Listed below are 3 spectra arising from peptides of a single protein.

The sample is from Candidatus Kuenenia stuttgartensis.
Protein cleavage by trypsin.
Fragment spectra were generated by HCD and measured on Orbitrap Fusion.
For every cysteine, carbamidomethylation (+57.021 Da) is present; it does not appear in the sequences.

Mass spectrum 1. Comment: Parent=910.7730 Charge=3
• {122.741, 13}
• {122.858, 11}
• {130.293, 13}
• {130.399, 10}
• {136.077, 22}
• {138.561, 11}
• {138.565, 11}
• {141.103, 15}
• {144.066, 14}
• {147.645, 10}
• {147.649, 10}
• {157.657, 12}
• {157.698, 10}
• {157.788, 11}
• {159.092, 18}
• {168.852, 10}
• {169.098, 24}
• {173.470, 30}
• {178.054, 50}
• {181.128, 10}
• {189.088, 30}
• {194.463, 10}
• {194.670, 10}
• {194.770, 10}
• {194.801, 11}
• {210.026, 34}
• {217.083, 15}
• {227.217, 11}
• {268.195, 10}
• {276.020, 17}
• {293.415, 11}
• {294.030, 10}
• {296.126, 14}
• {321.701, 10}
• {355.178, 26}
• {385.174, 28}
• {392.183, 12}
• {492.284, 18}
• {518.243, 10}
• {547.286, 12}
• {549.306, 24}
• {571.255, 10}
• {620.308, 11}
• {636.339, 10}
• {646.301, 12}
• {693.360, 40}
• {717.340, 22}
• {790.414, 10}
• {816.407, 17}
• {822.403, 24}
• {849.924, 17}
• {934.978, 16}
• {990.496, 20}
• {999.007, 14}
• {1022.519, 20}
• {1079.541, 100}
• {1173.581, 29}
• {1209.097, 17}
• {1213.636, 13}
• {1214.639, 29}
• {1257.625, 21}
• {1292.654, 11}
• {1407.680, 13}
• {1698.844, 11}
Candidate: DTPAWYQAVYKDNVGLSEGSGPFTK
Confidence: 99%
Competing matches: n/a
Fragment annotation:
• {122.741, 13} <?>
• {122.858, 11} <?>
• {130.293, 13} <?>
• {130.399, 10} <?>
• {136.077, 22} <immonium Y>
• {138.561, 11} <?>
• {138.565, 11} <?>
• {141.103, 15} <internal PA-CO>
• {144.066, 14} <?>
• {147.645, 10} <?>
• {147.649, 10} <?>
• {157.657, 12} <?>
• {157.698, 10} <?>
• {157.788, 11} <?>
• {159.092, 18} <immonium W>
• {168.852, 10} <?>
• {169.098, 24} <internal PA>
• {173.470, 30} <?>
• {178.054, 50} <?>
• {181.128, 10} <?>
• {189.088, 30} <a2+>
• {194.463, 10} <?>
• {194.670, 10} <?>
• {194.770, 10} <?>
• {194.801, 11} <?>
• {210.026, 34} <?>
• {217.083, 15} <b2+>
• {227.217, 11} <?>
• {268.195, 10} <?>
• {276.020, 17} <?>
• {293.415, 11} <?>
• {294.030, 10} <?>
• {296.126, 14} <b3-H2O+>
• {321.701, 10} <?>
• {355.178, 26} <internal PAW>
• {385.174, 28} <b4+>
• {392.183, 12} <?>
• {492.284, 18} <y4+>
• {518.243, 10} <internal PAWY>
• {547.286, 12} <?>
• {549.306, 24} <y5+>
• {571.255, 10} <b5+>
• {620.308, 11} <?>
• {636.339, 10} <y6+>
• {646.301, 12} <internal PAWYQ>
• {693.360, 40} <y7+>
• {717.340, 22} <internal PAWYQA>
• {790.414, 10} <?>
• {816.407, 17} <?>
• {822.403, 24} <y8+>
• {849.924, 17} <y16++>
• {934.978, 16} <y18++>
• {990.496, 20} <y19-NH3++>
• {999.007, 14} <y19++>
• {1022.519, 20} <y10+>
• {1079.541, 100} <y11+>
• {1173.581, 29} <y21++>
• {1209.097, 17} <y22++>
• {1213.636, 13} <?>
• {1214.639, 29} <?>
• {1257.625, 21} <y23++>
• {1292.654, 11} <y13+>
• {1407.680, 13} <y14+>
• {1698.844, 11} <y16+>

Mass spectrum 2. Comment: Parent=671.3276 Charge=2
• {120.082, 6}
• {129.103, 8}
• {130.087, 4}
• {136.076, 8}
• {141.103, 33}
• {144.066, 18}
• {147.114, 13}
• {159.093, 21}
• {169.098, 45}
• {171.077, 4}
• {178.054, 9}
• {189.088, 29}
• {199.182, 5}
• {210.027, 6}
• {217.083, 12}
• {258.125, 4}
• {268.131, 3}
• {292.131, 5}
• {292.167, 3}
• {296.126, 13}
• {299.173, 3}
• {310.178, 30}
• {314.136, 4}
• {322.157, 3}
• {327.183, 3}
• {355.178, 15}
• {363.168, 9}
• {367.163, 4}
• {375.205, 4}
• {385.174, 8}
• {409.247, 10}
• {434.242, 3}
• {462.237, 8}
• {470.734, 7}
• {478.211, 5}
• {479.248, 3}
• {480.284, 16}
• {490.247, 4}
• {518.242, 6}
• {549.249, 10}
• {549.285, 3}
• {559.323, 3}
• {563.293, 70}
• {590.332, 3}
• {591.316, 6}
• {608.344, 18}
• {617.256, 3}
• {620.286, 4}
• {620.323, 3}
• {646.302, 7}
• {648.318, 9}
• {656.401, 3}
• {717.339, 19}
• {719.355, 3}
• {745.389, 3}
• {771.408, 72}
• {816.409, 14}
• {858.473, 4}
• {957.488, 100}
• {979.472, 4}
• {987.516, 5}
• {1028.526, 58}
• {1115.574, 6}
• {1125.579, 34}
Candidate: DTPAWYQAVYK
Confidence: 99%
Competing matches: n/a
Fragment annotation:
• {120.082, 6} <?>
• {129.103, 8} <y1-H2O+>
• {130.087, 4} <y1-NH3+>
• {136.076, 8} <immonium Y>
• {141.103, 33} <internal PA-CO>
• {144.066, 18} <?>
• {147.114, 13} <y1+>
• {159.093, 21} <immonium W>
• {169.098, 45} <internal PA>
• {171.077, 4} <?>
• {178.054, 9} <?>
• {189.088, 29} <a2+>
• {199.182, 5} <?>
• {210.027, 6} <?>
• {217.083, 12} <b2+>
• {258.125, 4} <internal AW>
• {268.131, 3} <?>
• {292.131, 5} <internal YQ>
• {292.167, 3} <y2-H2O+>
• {296.126, 13} <b3-H2O+>
• {299.173, 3} <internal QAV>
• {310.178, 30} <y2+>
• {314.136, 4} <b3+>
• {322.157, 3} <?>
• {327.183, 3} <?>
• {355.178, 15} <internal PAW>
• {363.168, 9} <internal YQA>
• {367.163, 4} <b4-H2O+>
• {375.205, 4} <?>
• {385.174, 8} <b4+>
• {409.247, 10} <y3+>
• {434.242, 3} <?>
• {462.237, 8} <internal YQAV>
• {470.734, 7} <y7-NH3++>
• {478.211, 5} <internal WYQ>
• {479.248, 3} <y7++>
• {480.284, 16} <y4+>
• {490.247, 4} <?>
• {518.242, 6} <internal PAWY>
• {549.249, 10} <internal AWYQ>
• {549.285, 3} <?>
• {559.323, 3} <?>
• {563.293, 70} <y9++>
• {590.332, 3} <?>
• {591.316, 6} <y5-NH3+>
• {608.344, 18} <y5+>
• {617.256, 3} <?>
• {620.286, 4} <?>
• {620.323, 3} <?>
• {646.302, 7} <internal PAWYQ>
• {648.318, 9} <?>
• {656.401, 3} <?>
• {717.339, 19} <internal PAWYQA>
• {719.355, 3} <?>
• {745.389, 3} <?>
• {771.408, 72} <y6+>
• {816.409, 14} <?>
• {858.473, 4} <?>
• {957.488, 100} <y7+>
• {979.472, 4} <?>
• {987.516, 5} <?>
• {1028.526, 58} <y8+>
• {1115.574, 6} <?>
• {1125.579, 34} <y9+>

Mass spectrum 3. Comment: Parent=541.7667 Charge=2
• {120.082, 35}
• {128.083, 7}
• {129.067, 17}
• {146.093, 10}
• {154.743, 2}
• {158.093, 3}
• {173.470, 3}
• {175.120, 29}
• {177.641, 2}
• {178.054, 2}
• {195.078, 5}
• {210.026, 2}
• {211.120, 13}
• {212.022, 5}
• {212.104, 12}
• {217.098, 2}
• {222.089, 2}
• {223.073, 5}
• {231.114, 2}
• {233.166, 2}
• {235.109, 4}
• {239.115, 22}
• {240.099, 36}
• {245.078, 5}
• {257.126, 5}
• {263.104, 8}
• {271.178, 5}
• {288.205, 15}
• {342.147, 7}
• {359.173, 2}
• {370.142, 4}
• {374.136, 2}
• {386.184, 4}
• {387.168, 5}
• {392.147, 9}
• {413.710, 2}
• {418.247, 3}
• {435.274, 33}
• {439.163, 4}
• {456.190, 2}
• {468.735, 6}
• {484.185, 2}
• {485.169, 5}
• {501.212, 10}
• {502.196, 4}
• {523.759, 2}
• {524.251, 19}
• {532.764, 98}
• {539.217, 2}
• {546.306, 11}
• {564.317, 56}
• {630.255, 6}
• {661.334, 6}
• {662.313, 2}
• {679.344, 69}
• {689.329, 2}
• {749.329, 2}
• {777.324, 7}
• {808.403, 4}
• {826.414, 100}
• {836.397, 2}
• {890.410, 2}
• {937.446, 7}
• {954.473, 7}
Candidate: QQFDEFLR
Confidence: 99%
Competing matches: n/a
Fragment annotation:
• {120.082, 35} <immonium F>
• {128.083, 7} <?>
• {129.067, 17} <?>
• {146.093, 10} <?>
• {154.743, 2} <?>
• {158.093, 3} <y1-NH3+>
• {173.470, 3} <?>
• {175.120, 29} <y1+>
• {177.641, 2} <?>
• {178.054, 2} <?>
• {195.078, 5} <?>
• {210.026, 2} <?>
• {211.120, 13} <?>
• {212.022, 5} <?>
• {212.104, 12} <?>
• {217.098, 2} <?>
• {222.089, 2} <?>
• {223.073, 5} <?>
• {231.114, 2} <?>
• {233.166, 2} <?>
• {235.109, 4} <internal FD-CO>
• {239.115, 22} <b2-H2O+>
• {240.099, 36} <b2-NH3+>
• {245.078, 5} <internal DE>
• {257.126, 5} <b2+>
• {263.104, 8} <internal FD>
• {271.178, 5} <y2-NH3+>
• {288.205, 15} <y2+>
• {342.147, 7} <?>
• {359.173, 2} <?>
• {370.142, 4} <?>
• {374.136, 2} <internal FDE-H2O>
• {386.184, 4} <b3-H2O+>
• {387.168, 5} <b3-NH3+>
• {392.147, 9} <internal FDE>
• {413.710, 2} <y6++>
• {418.247, 3} <y3-NH3+>
• {435.274, 33} <y3+>
• {439.163, 4} <?>
• {456.190, 2} <?>
• {468.735, 6} <y7-H2O++>
• {484.185, 2} <?>
• {485.169, 5} <?>
• {501.212, 10} <b4-H2O+>
• {502.196, 4} <b4-NH3+>
• {523.759, 2} <?>
• {524.251, 19} <?>
• {532.764, 98} <prec-H2O++>
• {539.217, 2} <internal FDEF>
• {546.306, 11} <y4-H2O+>
• {564.317, 56} <y4+>
• {630.255, 6} <b5-H2O+>
• {661.334, 6} <y5-H2O+>
• {662.313, 2} <y5-NH3+>
• {679.344, 69} <y5+>
• {689.329, 2} <?>
• {749.329, 2} <?>
• {777.324, 7} <b6-H2O+>
• {808.403, 4} <y6-H2O+>
• {826.414, 100} <y6+>
• {836.397, 2} <?>
• {890.410, 2} <b7-H2O+>
• {937.446, 7} <y7-NH3+>
• {954.473, 7} <y7+>

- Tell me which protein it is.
  Putative hydroxylamine oxidoreductase hao (hao_2, A0A2C9CG41, Kuenenia stuttgartiensis).

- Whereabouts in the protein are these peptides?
  DTPAWYQAVYK (47-57), DTPAWYQAVYKDNVGLSEGSGPFTK (47-71), QQFDEFLR (183-190).

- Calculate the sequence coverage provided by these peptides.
  33 of 545 amino acid residues (6%).